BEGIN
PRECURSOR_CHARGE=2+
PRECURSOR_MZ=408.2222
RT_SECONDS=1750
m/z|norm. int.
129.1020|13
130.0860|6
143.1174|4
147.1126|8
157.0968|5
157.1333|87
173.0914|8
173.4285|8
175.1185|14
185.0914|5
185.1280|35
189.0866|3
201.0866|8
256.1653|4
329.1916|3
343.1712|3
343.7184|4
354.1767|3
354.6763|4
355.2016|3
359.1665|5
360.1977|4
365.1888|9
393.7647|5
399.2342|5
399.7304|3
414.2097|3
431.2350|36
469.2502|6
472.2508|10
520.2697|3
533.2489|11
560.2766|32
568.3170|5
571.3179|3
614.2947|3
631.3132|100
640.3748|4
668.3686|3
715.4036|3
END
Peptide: ALAEANAR
Certainty: 0.99
Other candidates: none close
PTMs: none | Monoisotopic mass: 814.4297 Da | Precursor mass error: +0.2 ppm | Share of listed intensity explained: 70% | Cleavages seen: 5 of 7 | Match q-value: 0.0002 | Source protein: Dihydroorotate dehydrogenase B (NAD(+)), electron transfer subunit (pyrK, A0ABV1D6J8) | Protein positions: 126-133 | Precursor neutral mass: 814.430 Da | Order not fixed by the main ion series: A1-L2, N6-A7
Peaks accounted for: y1 175.12 | y3 360.20 | y4 431.24 | y5 560.28 | y6 631.31 | b2 185.13 | b3 256.17 | y3-NH3 343.17 | y4-NH3 414.21 | a2 157.13 | internal AE-CO 173.09 | internal AE 201.09

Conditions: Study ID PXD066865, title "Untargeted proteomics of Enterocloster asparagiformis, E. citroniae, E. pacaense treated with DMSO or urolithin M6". Experimental condition: material: cell lysate; treatment: vehicle (DMSO); time: 4 h. The digestion used trypsin. The instrument in this experiment was Orbitrap Fusion.